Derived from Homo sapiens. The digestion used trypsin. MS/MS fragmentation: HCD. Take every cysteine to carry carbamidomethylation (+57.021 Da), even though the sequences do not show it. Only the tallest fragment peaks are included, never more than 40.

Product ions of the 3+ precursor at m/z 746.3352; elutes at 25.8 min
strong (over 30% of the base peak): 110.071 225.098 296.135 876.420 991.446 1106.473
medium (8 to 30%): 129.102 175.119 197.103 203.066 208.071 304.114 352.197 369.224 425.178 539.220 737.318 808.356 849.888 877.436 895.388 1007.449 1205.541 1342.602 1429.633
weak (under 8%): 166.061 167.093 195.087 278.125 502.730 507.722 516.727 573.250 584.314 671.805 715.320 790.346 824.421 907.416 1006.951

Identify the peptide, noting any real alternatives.
SHAENPTASHVDN[Deamidated]EYSQPPR (confidence 0.99)

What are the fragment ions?
* 110.071 = imm(H)
* 175.119 = y1
* 197.103 = a2
* 225.098 = b2
* 278.125 = b3-H2O
* 296.135 = b3
* 352.197 = y3-NH3
* 369.224 = y3
* 425.178 = b4
* 507.722 = b10-H2O²⁺
* 516.727 = b10²⁺
* 539.220 = b5
* 584.314 = y5
* 671.805 = y11²⁺
* 715.320 = y12²⁺
* 737.318 = b7
* 790.346 = b8-H2O
* 808.356 = b8
* 849.888 = y15²⁺
* 876.420 = y7
* 895.388 = b9
* 991.446 = y8
* 1006.951 = y18²⁺
* 1007.449 = y18²⁺ iso1
* 1106.473 = y9
* 1205.541 = y10
* 1342.602 = y11
* 1429.633 = y12